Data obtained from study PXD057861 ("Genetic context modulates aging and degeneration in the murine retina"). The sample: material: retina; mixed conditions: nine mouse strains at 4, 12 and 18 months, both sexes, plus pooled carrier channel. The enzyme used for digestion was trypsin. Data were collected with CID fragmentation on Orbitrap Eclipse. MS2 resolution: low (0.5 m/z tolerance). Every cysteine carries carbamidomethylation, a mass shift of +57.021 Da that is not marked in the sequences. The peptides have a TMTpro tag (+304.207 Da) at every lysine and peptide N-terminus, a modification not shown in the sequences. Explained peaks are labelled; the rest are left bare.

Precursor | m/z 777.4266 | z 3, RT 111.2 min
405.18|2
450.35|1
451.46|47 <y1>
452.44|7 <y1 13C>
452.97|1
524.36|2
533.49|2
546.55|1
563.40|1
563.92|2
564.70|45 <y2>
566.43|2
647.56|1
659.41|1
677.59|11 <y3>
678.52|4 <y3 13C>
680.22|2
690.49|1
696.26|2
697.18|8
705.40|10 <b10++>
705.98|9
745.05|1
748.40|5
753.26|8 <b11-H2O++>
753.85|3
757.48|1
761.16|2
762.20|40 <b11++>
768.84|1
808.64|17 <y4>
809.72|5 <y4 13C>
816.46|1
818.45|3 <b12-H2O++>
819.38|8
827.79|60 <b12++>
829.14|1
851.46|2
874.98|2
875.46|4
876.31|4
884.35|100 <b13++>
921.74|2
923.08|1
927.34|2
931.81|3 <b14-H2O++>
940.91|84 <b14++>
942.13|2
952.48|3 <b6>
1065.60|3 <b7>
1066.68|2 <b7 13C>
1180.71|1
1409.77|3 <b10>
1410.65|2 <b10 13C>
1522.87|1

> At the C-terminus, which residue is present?
Lysine, symbol K.

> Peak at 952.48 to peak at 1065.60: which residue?
The gap equals 113.12 and corresponds to leucine or isoleucine (L/I), which has a residue mass of 113.08.

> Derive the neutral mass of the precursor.
2329.258 Da, calculated as (m/z − 1.00728) × 3.

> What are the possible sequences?
NFNGNTLDNDIMLIK, probability 0.99